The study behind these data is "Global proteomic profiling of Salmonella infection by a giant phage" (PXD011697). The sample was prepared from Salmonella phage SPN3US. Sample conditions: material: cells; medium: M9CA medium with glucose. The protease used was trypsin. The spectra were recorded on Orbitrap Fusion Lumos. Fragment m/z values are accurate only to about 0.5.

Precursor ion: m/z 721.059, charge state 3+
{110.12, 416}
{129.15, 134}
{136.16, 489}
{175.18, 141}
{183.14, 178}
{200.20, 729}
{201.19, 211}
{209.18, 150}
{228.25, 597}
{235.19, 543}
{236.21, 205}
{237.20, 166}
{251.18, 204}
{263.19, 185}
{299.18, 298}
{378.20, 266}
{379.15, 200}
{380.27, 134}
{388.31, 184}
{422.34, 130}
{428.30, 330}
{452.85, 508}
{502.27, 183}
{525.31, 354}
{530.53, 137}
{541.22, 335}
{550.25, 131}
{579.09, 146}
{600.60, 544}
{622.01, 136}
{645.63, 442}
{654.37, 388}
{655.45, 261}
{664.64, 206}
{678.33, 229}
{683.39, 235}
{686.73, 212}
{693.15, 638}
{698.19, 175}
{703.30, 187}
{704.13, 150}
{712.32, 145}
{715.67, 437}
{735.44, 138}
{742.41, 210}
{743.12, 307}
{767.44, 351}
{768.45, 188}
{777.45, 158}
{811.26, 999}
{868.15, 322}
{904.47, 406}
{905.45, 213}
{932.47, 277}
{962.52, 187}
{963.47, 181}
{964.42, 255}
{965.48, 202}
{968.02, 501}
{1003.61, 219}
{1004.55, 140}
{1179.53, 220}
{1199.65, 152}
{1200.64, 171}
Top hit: NLAELHVGQPVVHLEHGVGR (99%)
Modifications: none
Formula: C95H153N31O27
Theoretical neutral mass: 2160.1552 Da
Matched intensity: 61%
Bond coverage: 17 of 19
Precursor neutral mass: 2160.155 Da
Order not fixed by the main ion series: G17-G19
What each peak is: 811.26 is y15^2+; 200.20 is a2; 693.15 is y13^2+; 228.25 is b2; 600.60 is y11^2+; 452.85 is y8^2+; 645.63 is y18^3+; 110.12 is immonium H; 904.47 is y8; 654.37 is y6; 525.31 is y5; 767.44 is y7; 541.22 is b5 or y15^3+; 428.30 is b4; 299.18 is b3; 932.47 is y17^2+; 683.39 is y19^3+; 678.33 is b6; 1003.61 is y9; 905.45 is y8 13C; 742.41 is y14^2+; 664.64 is y12^2+; 768.45 is y7 13C; 962.52 is b9; 263.19 is y5^2+; 388.31 is y4; 502.27 is y9^2+; 698.19 is b13^2+; 777.45 is b7; 1199.65 is y11; 175.18 is y1; 1004.55 is y9 13C; 530.53 is b10^2+; 622.01 is y17^3+